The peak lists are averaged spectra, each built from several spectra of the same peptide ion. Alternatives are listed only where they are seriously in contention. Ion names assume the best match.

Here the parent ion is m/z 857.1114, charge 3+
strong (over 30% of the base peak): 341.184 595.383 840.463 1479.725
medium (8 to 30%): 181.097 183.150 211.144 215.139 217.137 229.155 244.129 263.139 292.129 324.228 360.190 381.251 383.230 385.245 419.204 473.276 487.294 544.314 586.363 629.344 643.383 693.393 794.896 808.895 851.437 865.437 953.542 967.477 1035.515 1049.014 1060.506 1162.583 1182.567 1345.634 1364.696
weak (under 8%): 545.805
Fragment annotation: 229.155 (y2-NH3+), 292.129 (b2+), 545.805 (y9++), 693.393 (y6+), 808.895 (b13++), 840.463 (y7+), 851.437 (prec-NH3+++), 865.437 (b14++), 953.542 (y8+), 967.477 (b16++), 1049.014 (b17++), 1162.583 (b19++), 1364.696 (b11+), 1479.725 (b12+)
Proposed peptides:
- YQQINLRDAYVDHLFGYINVK, 90%
Chemical formula: C119H177N31O33
Calculated monoisotopic mass: 2568.3125 Da
Backbone bonds with an ion: 9 of 20
Species: Escherichia coli

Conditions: The sample material stems from Escherichia coli. Fragmentation: HCD.